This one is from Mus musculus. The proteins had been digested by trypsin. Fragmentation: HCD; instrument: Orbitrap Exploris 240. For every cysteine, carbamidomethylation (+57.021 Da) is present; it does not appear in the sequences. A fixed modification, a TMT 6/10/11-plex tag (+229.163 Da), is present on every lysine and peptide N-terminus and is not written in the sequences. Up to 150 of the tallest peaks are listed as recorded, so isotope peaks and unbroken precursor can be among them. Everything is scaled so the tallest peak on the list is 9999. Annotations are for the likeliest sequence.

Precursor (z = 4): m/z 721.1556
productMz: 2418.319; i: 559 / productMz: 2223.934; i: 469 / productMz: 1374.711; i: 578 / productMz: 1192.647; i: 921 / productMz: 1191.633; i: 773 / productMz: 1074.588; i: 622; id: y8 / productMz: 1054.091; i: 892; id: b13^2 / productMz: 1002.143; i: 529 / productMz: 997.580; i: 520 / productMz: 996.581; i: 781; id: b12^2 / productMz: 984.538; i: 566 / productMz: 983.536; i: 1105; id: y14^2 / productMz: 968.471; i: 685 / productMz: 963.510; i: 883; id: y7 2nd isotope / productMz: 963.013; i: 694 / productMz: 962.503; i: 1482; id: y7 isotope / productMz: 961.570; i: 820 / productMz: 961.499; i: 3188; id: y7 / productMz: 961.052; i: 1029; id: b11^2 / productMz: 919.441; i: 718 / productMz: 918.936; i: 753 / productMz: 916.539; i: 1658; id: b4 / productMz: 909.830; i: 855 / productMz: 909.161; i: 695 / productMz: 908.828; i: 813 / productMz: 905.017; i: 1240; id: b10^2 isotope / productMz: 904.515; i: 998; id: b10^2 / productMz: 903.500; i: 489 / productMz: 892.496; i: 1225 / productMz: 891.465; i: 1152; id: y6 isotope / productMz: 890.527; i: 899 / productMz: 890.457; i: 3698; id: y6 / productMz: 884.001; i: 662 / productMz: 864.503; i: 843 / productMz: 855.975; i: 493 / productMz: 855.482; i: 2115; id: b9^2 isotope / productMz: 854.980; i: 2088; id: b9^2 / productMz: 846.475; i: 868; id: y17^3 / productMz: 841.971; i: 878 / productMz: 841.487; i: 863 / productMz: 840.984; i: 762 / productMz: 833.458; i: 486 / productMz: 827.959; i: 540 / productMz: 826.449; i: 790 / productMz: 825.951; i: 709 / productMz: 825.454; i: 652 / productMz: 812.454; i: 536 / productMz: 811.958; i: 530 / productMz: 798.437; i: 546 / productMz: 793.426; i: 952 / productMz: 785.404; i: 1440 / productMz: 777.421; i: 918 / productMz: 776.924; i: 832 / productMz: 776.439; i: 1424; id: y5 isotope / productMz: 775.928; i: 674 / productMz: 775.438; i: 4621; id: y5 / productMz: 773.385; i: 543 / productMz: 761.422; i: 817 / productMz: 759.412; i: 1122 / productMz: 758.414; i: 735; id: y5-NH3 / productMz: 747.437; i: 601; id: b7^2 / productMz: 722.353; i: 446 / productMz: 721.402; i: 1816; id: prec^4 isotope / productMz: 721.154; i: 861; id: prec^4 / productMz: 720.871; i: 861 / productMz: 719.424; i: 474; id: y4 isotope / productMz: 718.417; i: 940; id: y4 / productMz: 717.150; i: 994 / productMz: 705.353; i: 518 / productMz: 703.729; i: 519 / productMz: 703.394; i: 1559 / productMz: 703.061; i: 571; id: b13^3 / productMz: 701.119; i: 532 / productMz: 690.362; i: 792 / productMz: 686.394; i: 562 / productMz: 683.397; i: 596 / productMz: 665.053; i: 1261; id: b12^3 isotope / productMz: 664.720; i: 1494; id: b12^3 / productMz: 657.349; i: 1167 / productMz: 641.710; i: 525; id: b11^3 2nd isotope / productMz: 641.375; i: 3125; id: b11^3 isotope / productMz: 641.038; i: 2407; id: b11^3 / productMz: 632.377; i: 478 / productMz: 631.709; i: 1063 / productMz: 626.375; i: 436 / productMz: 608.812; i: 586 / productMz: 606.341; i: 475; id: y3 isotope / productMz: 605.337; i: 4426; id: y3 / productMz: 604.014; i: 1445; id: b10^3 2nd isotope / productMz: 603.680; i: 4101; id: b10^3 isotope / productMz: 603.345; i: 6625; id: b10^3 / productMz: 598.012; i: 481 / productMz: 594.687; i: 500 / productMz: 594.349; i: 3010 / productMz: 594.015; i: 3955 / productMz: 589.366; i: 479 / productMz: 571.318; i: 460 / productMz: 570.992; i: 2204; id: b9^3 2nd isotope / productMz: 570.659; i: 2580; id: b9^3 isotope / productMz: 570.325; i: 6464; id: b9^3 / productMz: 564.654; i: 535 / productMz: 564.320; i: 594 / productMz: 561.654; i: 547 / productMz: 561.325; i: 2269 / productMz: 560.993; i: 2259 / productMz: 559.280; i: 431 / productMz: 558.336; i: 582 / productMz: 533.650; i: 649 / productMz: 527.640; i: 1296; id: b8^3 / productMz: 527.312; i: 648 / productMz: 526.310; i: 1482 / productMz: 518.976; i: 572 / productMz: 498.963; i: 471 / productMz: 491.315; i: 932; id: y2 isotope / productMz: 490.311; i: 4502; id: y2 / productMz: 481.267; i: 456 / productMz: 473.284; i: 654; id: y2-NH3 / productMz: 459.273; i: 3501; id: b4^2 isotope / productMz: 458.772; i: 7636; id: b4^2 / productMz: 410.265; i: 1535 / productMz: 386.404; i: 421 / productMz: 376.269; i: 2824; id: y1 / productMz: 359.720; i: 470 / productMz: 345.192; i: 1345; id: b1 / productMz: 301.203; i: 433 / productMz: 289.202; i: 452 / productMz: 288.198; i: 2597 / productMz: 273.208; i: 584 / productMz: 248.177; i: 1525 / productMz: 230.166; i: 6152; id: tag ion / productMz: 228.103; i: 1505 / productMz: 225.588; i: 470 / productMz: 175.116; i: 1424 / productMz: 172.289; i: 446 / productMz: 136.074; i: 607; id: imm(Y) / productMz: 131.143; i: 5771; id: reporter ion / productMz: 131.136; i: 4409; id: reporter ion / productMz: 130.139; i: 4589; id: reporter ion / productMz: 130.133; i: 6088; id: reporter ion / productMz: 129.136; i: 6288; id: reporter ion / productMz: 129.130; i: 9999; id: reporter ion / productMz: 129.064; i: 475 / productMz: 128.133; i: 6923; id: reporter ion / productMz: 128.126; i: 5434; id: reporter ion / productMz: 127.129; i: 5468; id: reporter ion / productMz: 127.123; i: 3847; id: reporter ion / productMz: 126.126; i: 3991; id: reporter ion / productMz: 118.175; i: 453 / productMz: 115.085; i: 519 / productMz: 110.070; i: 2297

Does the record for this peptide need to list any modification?
Yes (deamidation on N13).

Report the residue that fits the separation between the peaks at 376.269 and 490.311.
The step is 114.042; asparagine (N) has residue mass 114.043 and matches it.

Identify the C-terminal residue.
Lysine [K].

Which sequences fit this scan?
DVKDGKYSQVLAN[Deamidated]GLDNK - 99%

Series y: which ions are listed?
y1, y2, y3, y4, y5, y6, y7, y8, y14 and y17.

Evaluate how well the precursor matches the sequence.
Compared with the calculated m/z (721.1665), the error amounts to -15.1 ppm.

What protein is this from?
Small ribosomal subunit protein uS13 (Rps18, P62270), residues 89 to 106 (shared; other genes: 1).